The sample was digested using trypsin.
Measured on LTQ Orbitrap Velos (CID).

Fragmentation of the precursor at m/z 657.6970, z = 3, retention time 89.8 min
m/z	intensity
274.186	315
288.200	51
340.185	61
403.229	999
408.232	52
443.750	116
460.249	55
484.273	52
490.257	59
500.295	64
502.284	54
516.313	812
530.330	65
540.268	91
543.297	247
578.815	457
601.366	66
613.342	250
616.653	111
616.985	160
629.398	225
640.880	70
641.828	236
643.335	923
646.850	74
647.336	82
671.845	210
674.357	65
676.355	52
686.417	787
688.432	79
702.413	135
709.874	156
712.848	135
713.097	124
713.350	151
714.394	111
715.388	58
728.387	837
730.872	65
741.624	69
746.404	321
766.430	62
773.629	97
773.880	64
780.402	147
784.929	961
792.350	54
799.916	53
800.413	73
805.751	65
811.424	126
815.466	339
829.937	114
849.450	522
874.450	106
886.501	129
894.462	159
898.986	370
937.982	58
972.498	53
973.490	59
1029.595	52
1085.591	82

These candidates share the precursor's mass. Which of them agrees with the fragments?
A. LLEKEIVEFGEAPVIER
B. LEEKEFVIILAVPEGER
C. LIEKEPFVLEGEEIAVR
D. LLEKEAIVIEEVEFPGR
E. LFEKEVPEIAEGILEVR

Which one? E, LFEKEVPEIAEGILEVR. Matches among the b and y ions: 3 for A, 1 for B, 3 for C, 1 for D and 23 for E.

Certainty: very high, 99%
Labelled peaks: y3 403.23, b14^2+ 784.93, b11^2+ 643.34, b13^2+ 728.39, y4 516.31, y6 686.42, b15^2+ 849.45, b10^2+ 578.82, b16^2+ 898.99, y7 815.47, b6 746.40, y2 274.19, y11^2+ 613.34, b9^2+ 543.30, y5 629.40, b12^2+ 671.85, y8 886.50, y8^2+ 443.75, internal PEIAE 540.27, b9 1085.59, b5 647.34, y9^2+ 500.30, internal PEI 340.19, b8 972.50, y7^2+ 408.23